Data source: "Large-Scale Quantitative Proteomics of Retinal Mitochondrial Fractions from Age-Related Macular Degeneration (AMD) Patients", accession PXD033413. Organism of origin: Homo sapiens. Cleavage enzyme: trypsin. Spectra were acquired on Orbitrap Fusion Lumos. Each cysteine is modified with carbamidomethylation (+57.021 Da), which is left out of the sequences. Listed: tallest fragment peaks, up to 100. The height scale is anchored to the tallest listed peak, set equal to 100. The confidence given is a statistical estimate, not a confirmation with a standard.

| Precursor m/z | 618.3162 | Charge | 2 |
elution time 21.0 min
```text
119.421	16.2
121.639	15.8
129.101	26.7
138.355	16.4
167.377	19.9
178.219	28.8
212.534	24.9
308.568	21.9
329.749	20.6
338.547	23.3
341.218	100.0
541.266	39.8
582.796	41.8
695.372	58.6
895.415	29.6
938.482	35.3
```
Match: APEKDPEQPPK (0.90)
Mods: none; Monoisotopic mass: 1234.6194 Da; Precursor mass error: -1.2 ppm; Cleavages seen: 4 of 10; Protein: Sorting nexin-19 (SNX19, Q92543); Residues: 782-792; Taxon: Homo sapiens; Observed mass: 1234.618 Da; Residues whose order the peaks leave open: P2-E3, K4-D5, P6-Q8, P9-K11
Ions assigned: 341.218 = y(3), 695.372 = y(6), 582.796 = y(10)^2, 541.266 = b(5), 938.482 = y(8), 895.415 = b(8), 129.101 = y(1)-18